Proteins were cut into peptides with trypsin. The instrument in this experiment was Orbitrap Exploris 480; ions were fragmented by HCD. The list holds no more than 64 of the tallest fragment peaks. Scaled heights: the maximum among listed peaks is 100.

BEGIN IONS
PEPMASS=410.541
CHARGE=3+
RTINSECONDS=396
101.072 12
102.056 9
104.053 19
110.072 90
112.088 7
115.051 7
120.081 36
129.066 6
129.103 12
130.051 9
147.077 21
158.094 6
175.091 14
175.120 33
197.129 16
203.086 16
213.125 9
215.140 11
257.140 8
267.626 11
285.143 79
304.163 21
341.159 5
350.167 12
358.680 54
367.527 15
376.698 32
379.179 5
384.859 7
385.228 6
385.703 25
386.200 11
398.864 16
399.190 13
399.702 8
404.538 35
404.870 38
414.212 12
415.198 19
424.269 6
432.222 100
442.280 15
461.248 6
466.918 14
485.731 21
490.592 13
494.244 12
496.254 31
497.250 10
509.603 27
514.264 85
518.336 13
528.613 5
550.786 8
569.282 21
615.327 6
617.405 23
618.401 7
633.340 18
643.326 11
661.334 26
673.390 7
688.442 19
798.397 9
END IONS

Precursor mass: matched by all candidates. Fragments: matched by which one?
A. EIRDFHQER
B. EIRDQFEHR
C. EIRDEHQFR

Answer: A
In terms of matched b and y ions, the counts are 12 for A, 5 for B and 5 for C.

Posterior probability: 99%
Fragment matches: 432.222 [y3], 110.072 [H immonium], 514.264 [b4], 285.143 [y4²⁺], 358.680 [y5²⁺], 404.870 [precursor-H2O³⁺ 13C], 120.081 [F immonium], 404.538 [precursor-H2O³⁺], 175.120 [y1], 496.254 [b4-H2O], 661.334 [b5], 569.282 [y4], 304.163 [y2], 485.731 [y7-NH3²⁺], 415.198 [y3-NH3], 633.340 [a5], 367.527 [y8³⁺], 350.167 [y5-NH3²⁺], 494.244 [y7²⁺], 414.212 [y3-H2O], 101.072 [Q immonium], 643.326 [b5-H2O], 215.140 [a2], 102.056 [a1], 798.397 [b6], 399.702 [b6²⁺], 550.786 [y8²⁺], 112.088 [R-NH3 immonium], 158.094 [y1-NH3]